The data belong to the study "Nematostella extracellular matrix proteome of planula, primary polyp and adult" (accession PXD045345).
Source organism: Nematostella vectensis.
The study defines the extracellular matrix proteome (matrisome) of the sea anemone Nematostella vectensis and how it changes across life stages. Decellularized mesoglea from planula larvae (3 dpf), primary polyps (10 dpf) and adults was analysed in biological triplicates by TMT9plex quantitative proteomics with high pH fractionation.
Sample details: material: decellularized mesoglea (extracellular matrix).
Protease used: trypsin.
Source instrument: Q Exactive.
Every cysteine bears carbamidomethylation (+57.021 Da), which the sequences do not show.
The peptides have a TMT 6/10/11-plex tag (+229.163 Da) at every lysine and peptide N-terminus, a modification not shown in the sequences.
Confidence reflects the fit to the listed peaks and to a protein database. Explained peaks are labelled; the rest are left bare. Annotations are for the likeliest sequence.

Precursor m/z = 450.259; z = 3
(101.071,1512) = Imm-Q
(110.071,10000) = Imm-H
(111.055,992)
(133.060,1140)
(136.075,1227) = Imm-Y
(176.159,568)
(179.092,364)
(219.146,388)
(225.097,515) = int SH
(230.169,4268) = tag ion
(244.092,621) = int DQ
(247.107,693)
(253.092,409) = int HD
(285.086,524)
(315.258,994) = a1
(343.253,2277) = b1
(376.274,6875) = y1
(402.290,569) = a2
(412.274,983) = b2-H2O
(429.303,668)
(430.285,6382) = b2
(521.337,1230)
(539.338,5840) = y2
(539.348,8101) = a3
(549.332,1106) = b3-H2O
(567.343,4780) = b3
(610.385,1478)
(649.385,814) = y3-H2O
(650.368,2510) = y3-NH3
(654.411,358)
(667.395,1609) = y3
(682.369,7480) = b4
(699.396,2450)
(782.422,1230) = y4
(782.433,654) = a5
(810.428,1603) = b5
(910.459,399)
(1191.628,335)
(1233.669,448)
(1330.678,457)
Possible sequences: {"ISHDQYK": "99%"}
Modifications: only the fixed ones
Elemental formula: C55[13C]8H99N13[15N]2O17
Bonds covered: 6 of 6
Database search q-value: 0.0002
Neutral mass: 1347.755 Da